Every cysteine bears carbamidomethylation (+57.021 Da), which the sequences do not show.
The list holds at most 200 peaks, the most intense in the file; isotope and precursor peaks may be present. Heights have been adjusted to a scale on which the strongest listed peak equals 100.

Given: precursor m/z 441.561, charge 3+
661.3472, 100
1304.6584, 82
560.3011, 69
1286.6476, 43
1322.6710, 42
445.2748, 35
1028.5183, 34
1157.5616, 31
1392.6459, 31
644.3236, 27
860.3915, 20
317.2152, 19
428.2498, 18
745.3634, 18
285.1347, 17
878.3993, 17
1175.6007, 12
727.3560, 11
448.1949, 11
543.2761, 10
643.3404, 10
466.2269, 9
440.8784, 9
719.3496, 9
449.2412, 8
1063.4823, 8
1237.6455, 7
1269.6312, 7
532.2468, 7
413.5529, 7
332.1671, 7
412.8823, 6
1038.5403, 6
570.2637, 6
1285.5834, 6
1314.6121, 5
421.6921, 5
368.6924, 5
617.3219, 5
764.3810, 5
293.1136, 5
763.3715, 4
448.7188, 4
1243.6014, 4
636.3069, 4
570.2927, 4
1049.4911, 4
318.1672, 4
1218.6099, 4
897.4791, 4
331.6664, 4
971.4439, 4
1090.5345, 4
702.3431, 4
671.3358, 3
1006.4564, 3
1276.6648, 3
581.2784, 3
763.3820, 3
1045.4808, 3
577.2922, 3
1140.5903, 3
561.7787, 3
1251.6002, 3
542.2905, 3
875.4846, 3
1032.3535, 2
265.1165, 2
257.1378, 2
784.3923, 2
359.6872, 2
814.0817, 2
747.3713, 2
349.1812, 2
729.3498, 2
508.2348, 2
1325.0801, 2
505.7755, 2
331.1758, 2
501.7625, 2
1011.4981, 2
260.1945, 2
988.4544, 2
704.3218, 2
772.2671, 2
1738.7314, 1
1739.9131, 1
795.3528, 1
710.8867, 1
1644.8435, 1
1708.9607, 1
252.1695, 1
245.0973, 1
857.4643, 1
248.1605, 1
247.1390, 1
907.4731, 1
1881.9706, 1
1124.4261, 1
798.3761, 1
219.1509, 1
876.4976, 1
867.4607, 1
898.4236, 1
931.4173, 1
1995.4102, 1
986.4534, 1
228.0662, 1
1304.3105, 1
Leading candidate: FHYK(+86.04)TDQGIK
ID confidence: 90%
Could also be: nothing close
Molecular formula: C61H91N15O18 | Calculated monoisotopic mass: 1321.6667 Da | Intensity explained: 47% | Bonds covered: 8 of 9 | Measured neutral mass: 1321.661 Da
Peak labels: 257.1378 (a2); 260.1945 (y2); 285.1347 (b2); 317.2152 (y3); 331.1758 (y6^2+); 331.6664 (b4^2+); 428.2498 (y4-NH3); 445.2748 (y4); 448.1949 (b3); 532.2468 (b8^2+); 542.2905 (y5-H2O); 543.2761 (y5-NH3); 560.3011 (y5); 643.3404 (y6-H2O); 661.3472 (y6); 745.3634 (b5-H2O); 763.3715 (b5); 857.4643 (y7-H2O); 860.3915 (b6-H2O); 875.4846 (y7); 878.3993 (b6); 988.4544 (b7-H2O); 1006.4564 (b7); 1038.5403 (y8); 1063.4823 (b8); 1175.6007 (y9); 1322.6710 (precursor)

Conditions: The biological material was derived from Mus musculus. The study asks whether protein lactylation drives the transition from acute kidney injury to chronic kidney disease in mice. Severe and moderate ischemic AKI models (35 or 25 min bilateral renal ischemia) were compared, and the lactylome of kidney tissue was profiled over time after injury. The sample: material: kidney. Proteins were proteolysed with trypsin. Mass spectrometer: timsTOF Pro. Note that fragments of known charge are reported as if singly charged.